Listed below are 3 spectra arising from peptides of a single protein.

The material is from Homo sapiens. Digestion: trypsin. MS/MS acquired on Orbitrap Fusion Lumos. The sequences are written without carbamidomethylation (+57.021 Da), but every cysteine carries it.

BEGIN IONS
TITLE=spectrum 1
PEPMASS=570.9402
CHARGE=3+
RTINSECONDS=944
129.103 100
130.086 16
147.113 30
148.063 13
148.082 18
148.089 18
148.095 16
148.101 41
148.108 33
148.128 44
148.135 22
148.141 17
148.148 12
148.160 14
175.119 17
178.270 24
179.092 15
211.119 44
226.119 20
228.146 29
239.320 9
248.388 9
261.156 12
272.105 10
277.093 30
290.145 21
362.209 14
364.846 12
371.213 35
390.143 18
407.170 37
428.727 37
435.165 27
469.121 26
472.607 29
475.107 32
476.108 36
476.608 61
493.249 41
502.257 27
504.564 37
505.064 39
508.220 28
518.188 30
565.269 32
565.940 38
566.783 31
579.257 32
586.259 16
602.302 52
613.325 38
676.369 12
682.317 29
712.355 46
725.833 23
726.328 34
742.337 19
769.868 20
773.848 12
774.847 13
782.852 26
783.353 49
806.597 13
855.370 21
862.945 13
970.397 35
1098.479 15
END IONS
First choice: ARPCKKDEFACSNK
Match confidence: 99%
Competing matches: none found
Annotated peaks:
m/z 129.10: y1-H2O
m/z 130.09: y1-NH3
m/z 147.11: y1
m/z 211.12: b2-NH3
m/z 228.15: b2
m/z 261.16: y2
m/z 362.21: b6-H2O(2+)
m/z 371.21: b6(2+)
m/z 428.73: b7(2+)
m/z 493.25: b8(2+)
m/z 508.22: y4
m/z 565.27: p-NH3(3+)
m/z 566.78: b9(2+)
m/z 579.26: y5
m/z 602.30: b10(2+)
m/z 613.33: b5
m/z 682.32: b11(2+)
m/z 725.83: b12(2+)
m/z 726.33: y6
m/z 742.34: y12(2+)
m/z 773.85: b13-H2O(2+)
m/z 782.85: b13(2+)
m/z 783.35: b13(2+) 13C
m/z 855.37: y7
m/z 970.40: y8

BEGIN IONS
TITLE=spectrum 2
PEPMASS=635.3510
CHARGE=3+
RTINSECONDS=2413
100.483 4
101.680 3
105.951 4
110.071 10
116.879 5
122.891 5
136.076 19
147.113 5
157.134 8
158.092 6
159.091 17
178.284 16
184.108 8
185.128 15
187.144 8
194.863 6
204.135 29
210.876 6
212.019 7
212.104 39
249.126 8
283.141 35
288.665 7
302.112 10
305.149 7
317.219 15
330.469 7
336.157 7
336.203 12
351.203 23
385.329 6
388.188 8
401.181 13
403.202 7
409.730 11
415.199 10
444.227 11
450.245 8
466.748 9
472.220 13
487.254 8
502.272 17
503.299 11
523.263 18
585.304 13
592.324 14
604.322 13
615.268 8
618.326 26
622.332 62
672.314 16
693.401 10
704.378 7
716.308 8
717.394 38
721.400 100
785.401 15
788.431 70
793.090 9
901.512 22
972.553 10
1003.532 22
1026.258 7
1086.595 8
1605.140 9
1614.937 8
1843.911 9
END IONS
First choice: VVHNTAVPNALAVDWIGK
Match confidence: 99%
Competing matches: none found
Annotated peaks:
m/z 110.07: H immonium
m/z 147.11: y1
m/z 157.13: internal AL-CO
m/z 159.09: W immonium
m/z 184.11: internal PN-CO
m/z 185.13: internal AL
m/z 204.14: y2
m/z 212.10: internal PN
m/z 283.14: internal PNA
m/z 302.11: internal DW
m/z 317.22: y3
m/z 336.20: b3
m/z 401.18: internal VDW
m/z 409.73: b8(2+)
m/z 415.20: internal DWI
m/z 450.25: b4
m/z 466.75: b9(2+)
m/z 472.22: internal AVDW
m/z 502.27: b10(2+)
m/z 503.30: y4
m/z 592.32: y11(2+)
m/z 604.32: b6-H2O
m/z 618.33: y5
m/z 622.33: b6
m/z 693.40: a7
m/z 704.38: b7-NH3
m/z 717.39: y6
m/z 721.40: b7
m/z 788.43: y7
m/z 901.51: y8
m/z 972.55: y9
m/z 1003.53: b10
m/z 1086.60: y10

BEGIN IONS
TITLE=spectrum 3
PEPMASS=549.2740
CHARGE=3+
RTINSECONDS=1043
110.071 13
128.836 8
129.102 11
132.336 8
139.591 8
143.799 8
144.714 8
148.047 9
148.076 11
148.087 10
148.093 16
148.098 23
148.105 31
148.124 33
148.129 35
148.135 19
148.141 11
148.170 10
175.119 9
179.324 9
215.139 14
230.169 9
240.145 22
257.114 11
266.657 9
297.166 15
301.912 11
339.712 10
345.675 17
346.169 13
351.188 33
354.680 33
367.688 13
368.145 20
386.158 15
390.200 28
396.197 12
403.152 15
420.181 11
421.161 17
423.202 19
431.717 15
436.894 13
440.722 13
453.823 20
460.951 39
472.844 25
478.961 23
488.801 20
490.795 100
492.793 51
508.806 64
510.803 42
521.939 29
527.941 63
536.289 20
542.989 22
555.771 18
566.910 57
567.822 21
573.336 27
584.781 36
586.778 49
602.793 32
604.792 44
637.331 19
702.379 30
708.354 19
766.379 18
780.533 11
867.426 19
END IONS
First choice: RGHKNDATETITM[Oxidation]R
Match confidence: 99%
Competing matches: none found
Annotated peaks:
m/z 110.07: H immonium
m/z 175.12: y1
m/z 240.15: b4(2+)
m/z 297.17: b5(2+)
m/z 345.68: b6-H2O(2+)
m/z 346.17: b6-NH3(2+)
m/z 351.19: b3
m/z 354.68: b6(2+)
m/z 390.20: b7(2+)
m/z 423.20: y3
m/z 431.72: b8-H2O(2+)
m/z 440.72: b8(2+)
m/z 527.94: p-CH4SO(3+)
m/z 536.29: y4
m/z 555.77: b10(2+)
m/z 573.34: y5-CH4SO
m/z 637.33: y5
m/z 702.38: y6-CH4SO
m/z 708.35: b6
m/z 766.38: y6
m/z 867.43: y7

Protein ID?
Low-density lipoprotein receptor-related protein 1B (LRP1B, Q9NZR2).